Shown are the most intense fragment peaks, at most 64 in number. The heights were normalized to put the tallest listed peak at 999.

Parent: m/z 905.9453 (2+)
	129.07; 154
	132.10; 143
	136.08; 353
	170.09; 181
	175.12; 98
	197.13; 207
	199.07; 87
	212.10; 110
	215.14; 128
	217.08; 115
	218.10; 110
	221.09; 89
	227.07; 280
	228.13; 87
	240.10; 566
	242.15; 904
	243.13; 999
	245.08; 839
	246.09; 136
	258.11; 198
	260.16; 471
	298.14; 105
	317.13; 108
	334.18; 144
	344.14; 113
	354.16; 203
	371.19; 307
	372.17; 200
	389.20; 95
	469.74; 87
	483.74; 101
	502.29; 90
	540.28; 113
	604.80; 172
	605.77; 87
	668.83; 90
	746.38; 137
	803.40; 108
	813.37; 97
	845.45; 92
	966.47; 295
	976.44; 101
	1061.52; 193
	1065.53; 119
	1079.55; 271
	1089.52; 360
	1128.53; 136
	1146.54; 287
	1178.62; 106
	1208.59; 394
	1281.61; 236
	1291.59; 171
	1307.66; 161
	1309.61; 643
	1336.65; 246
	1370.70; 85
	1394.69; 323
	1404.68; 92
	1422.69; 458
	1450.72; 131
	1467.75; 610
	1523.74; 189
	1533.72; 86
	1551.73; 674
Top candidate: EDVPSERYLGYLEQL [99%]
Modified residues: none | Formula: C81H123N19O28 | Bonds covered: 11 of 14 | Neutral mass: 1809.876 Da | Termini: one end was not made by the enzyme | Order not shown by the fragments: E1-D2, S5-R7
Peaks accounted for:
ion	m/z
y1	132.10
y2	260.16
y3	389.20
y4	502.29
y11	1370.70
y12	1467.75
b2	245.08
b3	344.14
b7	813.37
b8	976.44
b9	1089.52
b10	1146.54
b11	1309.61
b12	1422.69
b13	1551.73
y2-H2O	242.15
y2-NH3	243.13
y3-H2O	371.19
y3-NH3	372.17
y12-NH3	1450.72
b2-H2O	227.07
b10-H2O	1128.53
b11-H2O	1291.59
b12-H2O	1404.68
b13-H2O	1533.72
a2	217.08
a9	1061.52
a11	1281.61
a12	1394.69
a13	1523.74
int. VP	197.13
int. GY	221.09
int. EQ-H2O	240.10
int. EQ	258.11
int. YLG	334.18
int. PSERYL	746.38
imm. Y	136.08

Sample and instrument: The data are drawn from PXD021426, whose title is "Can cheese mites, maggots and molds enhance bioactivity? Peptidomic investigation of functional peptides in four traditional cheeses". Species in the dataset: Bos taurus and Ovis aries. Experimental condition: material: cheese; extract: water extract, Folch upper phase, C18 SPE peptides. Digestion protease: trypsin. Recorded on Q Exactive.